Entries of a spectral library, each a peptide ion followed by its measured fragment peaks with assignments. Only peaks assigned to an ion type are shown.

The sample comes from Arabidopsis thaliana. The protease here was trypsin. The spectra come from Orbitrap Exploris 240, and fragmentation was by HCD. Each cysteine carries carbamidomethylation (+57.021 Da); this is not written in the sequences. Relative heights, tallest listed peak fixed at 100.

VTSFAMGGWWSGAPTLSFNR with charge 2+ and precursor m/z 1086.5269
120.08  84 <Imm-F>
159.09  14 <Imm-W>
175.12  31 <y(1)>
201.12  20 <b(2)>
207.11  7 <int(SF-CO)>
235.11  12 <int(SF)>
262.12  8 <int(FN)>
270.15  19 <b(3)-H2O>
289.16  9 <y(2)>
306.15  16 <int(SFA)>
407.19  14 <int(TSFA)>
436.23  12 <y(3)>
488.25  8 <b(5)-H2O>
523.26  30 <y(4)>
618.34  8 <y(5)-H2O>
694.33  8 <b(7)>
733.34  8 <b(8)-H2O>
834.45  91 <y(7)>
905.48  11 <y(8)>
919.42  10 <b(9)-H2O>
962.50  66 <y(9)>
1049.54  100 <y(10)>
1235.62  91 <y(11)>
1421.70  28 <y(12)>
1478.72  31 <y(13)>
1535.74  69 <y(14)>
1666.80  23 <y(15)>
1737.82  17 <y(16)>
Est. probability: 99%

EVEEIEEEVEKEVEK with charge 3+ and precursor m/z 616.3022
129.10  41 <y(1)-H2O>
130.09  22 <y(1)-NH3>
147.11  49 <y(1)>
201.12  100 <a(2)>
211.11  37 <b(2)-H2O>
229.12  25 <b(2)>
258.15  12 <y(2)-H2O>
276.16  12 <y(2)>
340.15  16 <b(3)-H2O>
354.17  10 <int(EEI-H2O)>
372.18  6 <int(EEI)>
375.23  10 <y(3)>
469.20  11 <b(4)-H2O>
486.26  11 <y(4)-H2O>
495.26  7 <y(8)^2>
501.22  8 <int(EEIE)>
504.27  16 <y(4)>
550.78  8 <y(9)-H2O^2>
559.78  16 <y(9)^2>
624.31  34 <y(10)^2>
632.36  12 <y(5)>
680.85  28 <y(11)^2>
736.37  19 <y(12)-H2O^2>
745.37  15 <y(12)^2>
761.41  14 <y(6)>
800.89  11 <y(13)-H2O^2>
809.89  15 <y(13)^2>
810.39  19 <y(13)^2 M+1>
860.48  19 <y(7)>
989.52  20 <y(8)>
1118.56  16 <y(9)>
1247.61  13 <y(10)>
Est. probability: 99%

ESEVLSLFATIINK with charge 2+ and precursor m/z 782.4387
120.08  100 <Imm-F>
129.10  21 <y(1)-H2O>
130.09  10 <y(1)-NH3>
147.11  21 <y(1)>
189.09  5 <a(2)>
199.07  17 <b(2)-H2O>
217.08  12 <b(2)>
261.16  20 <y(2)>
328.11  30 <b(3)-H2O>
346.12  26 <b(3)>
374.24  16 <y(3)>
427.18  12 <b(4)-H2O>
445.19  13 <b(4)>
487.33  7 <y(4)>
588.37  10 <y(5)>
627.30  10 <b(6)-H2O>
659.41  10 <y(6)>
806.48  23 <y(7)>
919.57  11 <y(8)>
1006.60  35 <y(9)>
1119.68  26 <y(10)>
1218.75  6 <y(11)>
Est. probability: 99%

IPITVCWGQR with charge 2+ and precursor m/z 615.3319
133.04  2 <Imm-C(cam)>
158.09  1 <y(1)-NH3>
159.09  2 <Imm-W>
173.13  3 <int(TV-CO)>
175.12  10 <y(1)>
183.15  88 <a(2)>
187.15  2 <int(IT-CO)>
197.13  1 <int(IT-H2O)>
201.12  5 <int(TV)>
211.14  52 <b(2)>
215.14  4 <int(IT)>
294.18  5 <int(PIT-H2O)>
303.18  1 <y(2)>
312.19  13 <int(PIT)>
324.23  3 <b(3)>
360.20  5 <y(3)>
407.27  2 <b(4)-H2O>
411.26  3 <int(PITV)>
425.28  2 <b(4)>
546.28  8 <y(4)>
549.78  8 <y(9)-H2O^2>
558.79  30 <y(9)^2>
571.29  1 <int(PITVC)>
706.31  30 <y(5)>
805.38  28 <y(6)>
888.42  2 <y(7)-H2O>
906.43  100 <y(7)>
1001.50  2 <y(8)-H2O>
1002.48  1 <y(8)-NH3>
1019.51  40 <y(8)>
1116.56  22 <y(9)>
Est. probability: 99%